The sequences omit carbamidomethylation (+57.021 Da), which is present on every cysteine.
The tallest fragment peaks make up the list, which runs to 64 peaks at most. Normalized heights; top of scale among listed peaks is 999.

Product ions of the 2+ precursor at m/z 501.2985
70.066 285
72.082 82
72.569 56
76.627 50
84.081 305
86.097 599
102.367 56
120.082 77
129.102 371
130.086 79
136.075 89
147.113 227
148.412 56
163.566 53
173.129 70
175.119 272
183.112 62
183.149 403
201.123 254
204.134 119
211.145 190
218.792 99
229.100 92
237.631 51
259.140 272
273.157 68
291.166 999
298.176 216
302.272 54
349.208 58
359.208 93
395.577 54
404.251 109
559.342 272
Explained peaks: 147.113 is y1; 204.134 is y2; 291.166 is y3; 404.251 is y4; 129.102 is y1-H2O; 130.086 is y1-NH3; 273.157 is y3-H2O; 84.081 is immonium K-NH3; 86.097 is immonium L/I
Best match: (ac)-EKKLGISGK
Confidence: highly likely, 90%
PTMs: acetylation on the N-terminus; Calculated monoisotopic mass: 1000.5917 Da; Precursor mass error: -9.2 ppm; Matched intensity: 46%; Bond coverage: 4 of 8; Observed mass: 1000.582 Da; Order not shown by the fragments: E1-G5

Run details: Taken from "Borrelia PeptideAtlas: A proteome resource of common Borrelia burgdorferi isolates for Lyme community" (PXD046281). Sample: Borreliella burgdorferi. Experimental condition: strain: B31-5A4; method: Q Exactive.